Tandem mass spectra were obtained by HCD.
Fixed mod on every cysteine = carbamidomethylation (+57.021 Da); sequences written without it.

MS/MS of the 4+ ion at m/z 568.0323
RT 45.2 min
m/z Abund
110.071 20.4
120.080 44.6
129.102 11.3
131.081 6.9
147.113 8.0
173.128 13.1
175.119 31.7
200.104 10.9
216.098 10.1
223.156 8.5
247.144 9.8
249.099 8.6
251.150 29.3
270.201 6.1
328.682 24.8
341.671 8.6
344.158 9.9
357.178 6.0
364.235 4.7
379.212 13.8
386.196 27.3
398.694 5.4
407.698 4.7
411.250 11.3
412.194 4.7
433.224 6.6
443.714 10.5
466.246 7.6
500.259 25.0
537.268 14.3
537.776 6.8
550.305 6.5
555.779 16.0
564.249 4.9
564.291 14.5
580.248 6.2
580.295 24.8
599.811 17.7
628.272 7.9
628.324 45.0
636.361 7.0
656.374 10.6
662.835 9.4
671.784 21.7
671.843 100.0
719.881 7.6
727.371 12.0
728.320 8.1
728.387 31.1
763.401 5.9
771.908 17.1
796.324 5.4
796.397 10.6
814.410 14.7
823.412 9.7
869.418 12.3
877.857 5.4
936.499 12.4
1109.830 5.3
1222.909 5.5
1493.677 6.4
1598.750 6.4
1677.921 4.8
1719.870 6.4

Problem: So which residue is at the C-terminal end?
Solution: Arginine, R.

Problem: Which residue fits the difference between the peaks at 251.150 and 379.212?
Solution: The residue mass of glutamine (Q) is 128.059, which matches the gap of 128.062.

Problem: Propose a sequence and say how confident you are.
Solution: LHQSNFSLSGAQIDDNNPRR (confidence 99%)

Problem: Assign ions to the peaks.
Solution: [(175.119, "y1"), (656.374, "y5"), (328.682, "y5(2+)"), (386.196, "y6(2+)"), (443.714, "y7(2+)"), (500.259, "y8(2+)"), (564.291, "y9(2+)"), (599.811, "y10(2+)"), (628.324, "y11(2+)"), (671.843, "y12(2+)"), (728.387, "y13(2+)"), (251.150, "b2"), (379.212, "b3"), (466.246, "b4"), (580.295, "b5"), (727.371, "b6"), (407.698, "b7(2+)"), (411.250, "y3-17"), (555.779, "y9-17(2+)"), (662.835, "y12-18(2+)"), (398.694, "b7-18(2+)"), (223.156, "a2"), (216.098, "SGA internal"), (344.158, "SGAQ internal"), (357.178, "QID internal"), (110.071, "H immonium"), (120.080, "F immonium")]

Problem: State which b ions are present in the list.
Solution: b2, b3, b4, b5, b6 and b7.

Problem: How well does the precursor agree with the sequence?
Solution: The m/z calculates to 568.0322, so the error is +0.2 ppm.

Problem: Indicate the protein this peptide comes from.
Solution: Dihydropyrimidinase-related protein 1 (CRMP1, Q14194), residues 534 to 553.